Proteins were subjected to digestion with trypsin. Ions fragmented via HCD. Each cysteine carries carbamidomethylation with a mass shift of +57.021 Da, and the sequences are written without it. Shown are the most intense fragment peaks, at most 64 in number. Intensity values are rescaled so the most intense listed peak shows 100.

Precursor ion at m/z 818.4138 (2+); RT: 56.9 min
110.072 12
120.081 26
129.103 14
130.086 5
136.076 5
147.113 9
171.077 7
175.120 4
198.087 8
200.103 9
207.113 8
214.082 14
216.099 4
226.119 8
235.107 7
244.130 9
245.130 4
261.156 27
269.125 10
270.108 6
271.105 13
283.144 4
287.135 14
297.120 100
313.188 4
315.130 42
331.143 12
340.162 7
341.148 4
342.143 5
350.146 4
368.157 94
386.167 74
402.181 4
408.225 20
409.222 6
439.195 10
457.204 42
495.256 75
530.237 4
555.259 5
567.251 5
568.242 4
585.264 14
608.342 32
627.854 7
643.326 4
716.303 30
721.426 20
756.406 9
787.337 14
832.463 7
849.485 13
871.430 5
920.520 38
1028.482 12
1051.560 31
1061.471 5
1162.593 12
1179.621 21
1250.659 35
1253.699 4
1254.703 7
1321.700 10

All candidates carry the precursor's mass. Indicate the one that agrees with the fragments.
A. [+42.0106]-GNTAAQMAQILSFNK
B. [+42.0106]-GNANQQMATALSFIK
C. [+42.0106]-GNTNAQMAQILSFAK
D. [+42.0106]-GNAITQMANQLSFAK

Option A, [+42.0106]-GNTAAQMAQILSFNK.

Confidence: firm
Peak annotations: 120.081 is imm(F) | 129.103 is y(1)-H2O | 130.086 is y(1)-NH3 | 147.113 is y(1) | 198.087 is internal NT-H2O | 200.103 is internal AQ | 207.113 is internal SF-CO | 214.082 is b(2) | 216.099 is internal NT | 235.107 is internal SF | 244.130 is y(2)-NH3 | 261.156 is y(2) | 287.135 is a(3) | 297.120 is b(3)-H2O | 313.188 is internal AQI | 315.130 is b(3) | 331.143 is internal AQM | 368.157 is b(4)-H2O | 386.167 is b(4) | 402.181 is internal AAQM | 408.225 is y(3) | 439.195 is b(5)-H2O | 457.204 is b(5) | 495.256 is y(4) | 567.251 is b(6)-H2O | 568.242 is b(6)-NH3 | 585.264 is b(6) | 608.342 is y(5) | 716.303 is b(7) | 721.426 is y(6) | 787.337 is b(8) | 832.463 is y(7)-NH3 | 849.485 is y(7) | 920.520 is y(8) | 1028.482 is b(10) | 1051.560 is y(9) | 1162.593 is y(10)-NH3 | 1179.621 is y(10) | 1250.659 is y(11) | 1321.700 is y(12)